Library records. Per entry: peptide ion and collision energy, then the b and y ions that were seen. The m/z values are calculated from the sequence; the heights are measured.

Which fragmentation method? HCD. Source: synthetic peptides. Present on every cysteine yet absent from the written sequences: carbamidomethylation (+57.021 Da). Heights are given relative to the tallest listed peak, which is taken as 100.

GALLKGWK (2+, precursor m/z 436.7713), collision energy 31
129.066 16 b2
147.113 26 y1
242.150 50 b3
316.200 8 y5^2
333.192 12 y2
355.234 8 b4
372.742 51 y6^2
390.214 64 y3
408.261 18 y7^2
518.309 72 y4
540.350 8 b6
631.393 100 y5
726.430 7 b7
744.477 54 y6
815.514 1 y7

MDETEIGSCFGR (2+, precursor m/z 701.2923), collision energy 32
175.119 4 y1
232.140 5 y2
247.075 29 b2
376.117 14 b3
379.209 5 y3
398.692 1 y7^2
477.165 6 b4
539.240 7 y4
606.208 6 b5
626.271 13 y5
683.293 100 y6
796.377 54 y7
925.420 30 y8
1026.467 26 y9
1155.510 11 y10
1270.537 10 y11

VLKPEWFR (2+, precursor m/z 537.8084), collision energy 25
175.119 2 y1
213.160 9 b2
341.255 3 b3
367.685 2 y5^2
431.732 52 y6^2
488.274 8 y7^2
508.267 3 y3
637.309 2 y4
734.362 100 y5
862.457 16 y6
975.541 1 y7

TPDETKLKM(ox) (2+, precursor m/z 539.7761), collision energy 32
166.053 30 y1
199.108 12 b2
294.148 11 y2
314.135 9 b3
383.212 1 y6^2
407.232 12 y3
440.726 9 y7^2
443.177 6 b4
457.253 19 b8^2
489.252 100 y8^2
535.327 6 y4
544.225 4 b5
636.375 16 y5
672.320 6 b6
765.417 16 y6
785.404 8 b7
880.444 34 y7
913.499 7 b8
977.497 5 y8

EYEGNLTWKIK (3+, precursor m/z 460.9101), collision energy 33
147.113 60 y1
260.197 44 y2
287.689 4 y4^2
293.113 9 b2
338.213 12 y5^2
388.292 41 y3
394.755 12 y6^2
451.777 14 y7^2
480.287 45 y8^2
544.809 26 y9^2
574.371 74 y4
593.220 2 b5
626.340 4 y10^2
675.419 100 y5
788.503 27 y6
902.546 4 y7
959.567 7 y8
1088.610 2 y9

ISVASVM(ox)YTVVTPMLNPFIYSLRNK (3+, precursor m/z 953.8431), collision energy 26
147.113 25 y1
201.123 67 b2
300.192 25 b3
557.329 25 b6
569.324 42 y9^2
626.346 25 y10^2
682.888 25 y11^2
704.365 33 b7
780.436 50 y6
796.935 83 y13^2
847.458 92 y14^2
896.993 58 y15^2
946.527 42 y16^2
997.051 75 y17^2
1078.582 92 y18^2
1137.641 75 y9
1152.100 100 y19^2
1201.634 42 y20^2
1245.150 42 y21^2
1251.684 33 y10
1280.669 67 y22^2
1364.769 25 y11
1592.862 42 y13
1693.909 50 y14

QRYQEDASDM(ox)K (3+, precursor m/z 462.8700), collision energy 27
147.113 9 y1
285.167 12 b2
288.648 13 b4^2
294.148 58 y2
409.175 24 y3
410.683 24 b6^2
448.230 30 b3
496.207 100 y4
567.244 71 y5
576.289 30 b4
682.271 62 y6
705.331 14 b5
811.314 12 y7
820.358 9 b6

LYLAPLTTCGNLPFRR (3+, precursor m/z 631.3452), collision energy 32
175.119 6 y1
277.155 27 b2
390.239 9 b3
560.788 3 y9^2
611.311 8 y10^2
667.854 7 y11^2
716.380 100 y12^2
751.898 49 y13^2
808.440 85 y14^2
889.972 16 y15^2
1204.603 3 b11

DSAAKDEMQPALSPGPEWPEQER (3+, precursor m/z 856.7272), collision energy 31
175.119 13 y1
203.066 7 b2
274.103 8 b3
304.162 5 y2
329.661 6 y5^2
345.140 10 b4
422.701 4 y6^2
424.676 4 b8^2
432.220 12 y3
473.235 4 b5
488.706 16 b9^2
535.749 22 y8^2
537.232 13 b10^2
561.263 5 y4
564.259 7 y9^2
572.751 4 b11^2
588.262 8 b6
612.786 66 y10^2
629.293 1 b12^2
656.302 15 y11^2
658.315 100 y5
672.809 1 b13^2
717.305 14 b7
721.335 1 b14^2
796.889 3 y14^2
844.395 50 y6
848.345 18 b8
973.437 10 y7
976.404 52 b9
1070.490 26 y8
1127.512 38 y9
1144.494 13 b11
1148.039 1 y20^2
1224.564 100 y10
1257.578 4 b12
1311.596 30 y11
1344.610 6 b13
1424.680 8 y12
1495.718 1 y13
1592.770 2 y14

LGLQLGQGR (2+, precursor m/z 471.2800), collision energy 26
171.113 13 b2
175.119 2 y1
232.140 10 y2
284.197 17 b3
329.685 10 y6^2
360.199 6 y3
386.227 18 y7^2
412.255 27 b4
414.738 3 y8^2
417.220 97 y4
525.340 8 b5
530.305 100 y5
582.361 1 b6
658.363 65 y6
710.420 1 b7
771.447 11 y7
828.469 40 y8

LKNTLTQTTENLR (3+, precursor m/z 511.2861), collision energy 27
175.119 6 y1
242.186 15 b2
285.684 3 b5^2
288.203 4 y2
316.672 11 y5^2
336.208 8 b6^2
356.229 4 b3
367.196 8 y6^2
400.237 9 b7^2
402.246 23 y3
431.225 5 y7^2
450.761 5 b8^2
457.277 10 b4
481.749 6 y8^2
531.289 58 y4
538.291 1 y9^2
570.361 22 b5
632.336 85 y5
671.409 14 b6
709.884 11 y12^2
733.384 100 y6
799.467 10 b7
861.442 21 y7
900.515 3 b8
962.490 8 y8